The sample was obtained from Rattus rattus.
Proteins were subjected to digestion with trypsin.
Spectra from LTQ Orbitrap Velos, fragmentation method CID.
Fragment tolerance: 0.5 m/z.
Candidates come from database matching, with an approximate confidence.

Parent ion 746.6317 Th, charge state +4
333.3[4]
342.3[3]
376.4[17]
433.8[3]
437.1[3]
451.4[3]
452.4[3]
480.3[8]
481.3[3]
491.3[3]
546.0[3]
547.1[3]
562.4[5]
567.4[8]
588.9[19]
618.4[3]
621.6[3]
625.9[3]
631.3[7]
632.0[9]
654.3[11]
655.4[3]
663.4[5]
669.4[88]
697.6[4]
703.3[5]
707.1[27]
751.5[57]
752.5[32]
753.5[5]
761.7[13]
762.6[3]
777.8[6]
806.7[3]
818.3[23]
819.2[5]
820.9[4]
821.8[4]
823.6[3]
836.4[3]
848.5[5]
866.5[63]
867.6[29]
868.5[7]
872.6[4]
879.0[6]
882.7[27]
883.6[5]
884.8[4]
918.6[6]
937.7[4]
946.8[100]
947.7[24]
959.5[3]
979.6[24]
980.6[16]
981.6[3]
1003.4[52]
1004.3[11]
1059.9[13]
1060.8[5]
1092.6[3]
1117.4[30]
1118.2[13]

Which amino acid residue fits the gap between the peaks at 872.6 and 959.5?
The gap equals 86.9 and corresponds to serine (S), which has a residue mass of 87.0.

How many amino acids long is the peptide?
Residue count: 24.

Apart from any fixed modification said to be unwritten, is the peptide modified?
Yes. The peptide carries the following: an iTRAQ 8-plex tag on the N-terminus.

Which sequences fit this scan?
[+304.2054]-ADAYFSPIHSQLEQLLDPSSFTGR (confidence 99%)

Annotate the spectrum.
y3 (333.3), y4 (480.3), y5 (567.4), y6 (654.3), y7 (751.5), y8 (866.5), y8++ (433.8), y9 (979.6), y10 (1092.6), b2 (491.3), b3 (562.4), b5 (872.6), b6 (959.5), b11++ (761.7), b12++ (818.3), b13++ (882.7), b14++ (946.8), b15++ (1003.4), b16++ (1059.9), b17++ (1117.4), y8-H2O (848.5), y7++ or b1 (376.4), y4 isotope (481.3), y6 isotope (655.4), y7 isotope (752.5), y8 isotope (867.6), y9 isotope (980.6)

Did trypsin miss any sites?
It has none.

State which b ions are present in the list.
b2, b3, b5, b6, b11, b12, b13, b14, b15, b16 and b17.